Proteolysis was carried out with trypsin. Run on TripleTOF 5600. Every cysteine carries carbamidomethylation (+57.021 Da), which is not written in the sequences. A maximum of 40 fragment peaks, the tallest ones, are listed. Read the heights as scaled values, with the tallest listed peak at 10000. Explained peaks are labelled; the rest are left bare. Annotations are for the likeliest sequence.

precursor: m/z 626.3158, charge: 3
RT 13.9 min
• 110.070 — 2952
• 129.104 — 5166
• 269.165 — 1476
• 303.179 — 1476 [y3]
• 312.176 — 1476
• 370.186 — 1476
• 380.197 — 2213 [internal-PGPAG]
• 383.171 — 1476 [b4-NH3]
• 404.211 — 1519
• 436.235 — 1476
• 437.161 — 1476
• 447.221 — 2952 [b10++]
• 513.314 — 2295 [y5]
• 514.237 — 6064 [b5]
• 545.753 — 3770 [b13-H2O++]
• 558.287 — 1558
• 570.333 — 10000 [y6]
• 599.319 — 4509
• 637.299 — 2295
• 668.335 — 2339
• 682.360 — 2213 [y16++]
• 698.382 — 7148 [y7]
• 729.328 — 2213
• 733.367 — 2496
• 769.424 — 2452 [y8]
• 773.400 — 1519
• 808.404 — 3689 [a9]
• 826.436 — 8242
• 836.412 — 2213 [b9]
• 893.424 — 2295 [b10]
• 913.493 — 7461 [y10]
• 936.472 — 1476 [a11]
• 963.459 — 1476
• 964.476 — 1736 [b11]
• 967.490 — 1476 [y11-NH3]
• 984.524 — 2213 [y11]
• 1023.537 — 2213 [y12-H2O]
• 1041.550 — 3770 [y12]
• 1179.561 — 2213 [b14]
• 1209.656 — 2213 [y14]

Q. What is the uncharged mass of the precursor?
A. Subtract 1.00728 from the m/z and multiply the result by 3: 1875.926 Da.

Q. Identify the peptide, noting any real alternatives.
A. GERGNPGPAGASGAQGPIGAR (prob. 0.99)

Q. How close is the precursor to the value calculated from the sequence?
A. -2.3 ppm, based on a calculated m/z of 626.3173.

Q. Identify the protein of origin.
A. Collagen alpha-2(I) chain (col1a2, A0A9Q9Z7P8), residues 579 to 599; it is shared, with other genes numbering 26.

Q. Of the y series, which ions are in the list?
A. y3, y5, y6, y7, y8, y10, y11, y12, y14 and y16.